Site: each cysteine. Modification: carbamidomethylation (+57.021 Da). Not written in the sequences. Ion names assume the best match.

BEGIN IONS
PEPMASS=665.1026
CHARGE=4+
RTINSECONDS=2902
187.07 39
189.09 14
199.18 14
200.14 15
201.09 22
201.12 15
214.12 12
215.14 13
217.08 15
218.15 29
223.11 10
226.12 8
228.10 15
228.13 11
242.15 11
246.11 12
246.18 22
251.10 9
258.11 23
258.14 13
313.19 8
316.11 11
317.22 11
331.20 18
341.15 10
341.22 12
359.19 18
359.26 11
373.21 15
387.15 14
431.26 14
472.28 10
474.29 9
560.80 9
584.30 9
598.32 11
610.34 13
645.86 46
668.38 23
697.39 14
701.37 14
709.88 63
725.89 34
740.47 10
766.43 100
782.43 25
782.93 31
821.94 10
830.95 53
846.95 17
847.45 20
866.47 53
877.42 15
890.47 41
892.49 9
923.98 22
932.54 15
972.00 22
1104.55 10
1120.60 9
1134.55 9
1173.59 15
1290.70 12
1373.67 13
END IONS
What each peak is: 218.15 is y2 | 317.22 is y3 | 431.26 is y4 | 740.47 is y7 | 668.38 is y11 2+ | 725.89 is y12 2+ | 782.43 is y13 2+ | 846.95 is y14 2+ | 890.47 is y15 2+ | 972.00 is y16 2+ | 189.09 is b2 | 246.11 is b3 | 359.19 is b4 | 472.28 is b5 | 200.14 is y2-H2O | 201.12 is y2-NH3 | 228.10 is b3-H2O | 598.32 is b7-H2O | 697.39 is b8-H2O | 331.20 is a4 | 258.14 is internal-SGL | 313.19 is internal-VNV | 341.22 is internal-GLIG | 782.93 is y13 2+ 13C | 847.45 is y14 2+ 13C
Possible peptides: {"TSGLIGSVYSEIDYFREPIVNVAK": 0.99}
Formula: C121H189N29O38
Theoretical neutral mass: 2656.3748 Da
Intensity explained: 37%
Bonds covered: 14 of 23
Protein: Methyl-coenzyme M reductase II subunit beta (mrtB, P21111)
Species: Methanothermobacter thermautotrophicus
Order not shown by the fragments: T1-S2, G6-V8, Y14-E17, P18-V20, A23-K24

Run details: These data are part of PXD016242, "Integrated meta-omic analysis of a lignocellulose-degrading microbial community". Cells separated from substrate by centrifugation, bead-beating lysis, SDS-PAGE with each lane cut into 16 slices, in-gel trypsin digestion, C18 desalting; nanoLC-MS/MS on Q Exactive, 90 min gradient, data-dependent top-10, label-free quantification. Protease used: trypsin. The mass spectrometer used was Q Exactive, with HCD as the fragmentation method.